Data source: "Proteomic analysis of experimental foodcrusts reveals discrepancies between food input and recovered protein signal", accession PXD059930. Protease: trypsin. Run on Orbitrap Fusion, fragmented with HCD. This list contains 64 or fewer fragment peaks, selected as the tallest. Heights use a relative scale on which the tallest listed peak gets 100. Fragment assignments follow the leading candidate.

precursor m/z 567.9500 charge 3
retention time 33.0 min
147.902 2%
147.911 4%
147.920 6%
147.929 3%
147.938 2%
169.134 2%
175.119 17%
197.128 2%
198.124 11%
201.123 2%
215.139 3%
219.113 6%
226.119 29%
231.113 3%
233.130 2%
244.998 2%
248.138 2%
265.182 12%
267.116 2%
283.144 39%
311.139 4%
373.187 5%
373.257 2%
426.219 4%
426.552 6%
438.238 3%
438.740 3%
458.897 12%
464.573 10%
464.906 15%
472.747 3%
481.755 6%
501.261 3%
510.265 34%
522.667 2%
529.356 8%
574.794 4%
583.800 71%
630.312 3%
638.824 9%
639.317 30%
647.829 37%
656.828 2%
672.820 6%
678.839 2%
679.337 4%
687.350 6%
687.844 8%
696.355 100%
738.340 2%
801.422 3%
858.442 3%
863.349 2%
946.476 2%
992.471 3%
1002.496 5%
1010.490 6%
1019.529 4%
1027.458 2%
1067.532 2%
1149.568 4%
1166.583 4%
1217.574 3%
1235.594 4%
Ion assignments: 175.119 y1 | 529.356 y4 | 265.182 y4++ | 438.238 y8++ | 481.755 y9++ | 1019.529 y10 | 510.265 y10++ | 1166.583 y11 | 583.800 y11++ | 647.829 y12++ | 696.355 y13++ | 464.573 y13+++ | 311.139 b2 | 801.422 y7-NH3 | 858.442 y8-NH3 | 472.747 y9-H2O++ | 1002.496 y10-NH3 | 501.261 y10-H2O++ | 1149.568 y11-NH3 | 574.794 y11-H2O++ | 638.824 y12-H2O++ | 639.317 y12-NH3++ | 687.350 y13-H2O++ | 687.844 y13-NH3++ | 283.144 a2 | 198.124 int. PQ-CO | 226.119 int. PQ | 373.187 int. PQF | 438.740 y8++ M+1 | 464.906 y13+++ M+1
Best candidate: FYPQFGSGSSDVVRR (confidence 99%)
PTMs: none | Molecular formula: C76H112N22O23 | Theoretical neutral mass: 1700.8271 Da | Mass error: +0.6 ppm | Share of listed intensity explained: 81% | Protein: chitinase (Ch4, Q9XFW7) | Residues: 104-118 | Taxon: Beta vulgaris | Stretches of unproven order: F1-Y2, G8-D11, V12-R14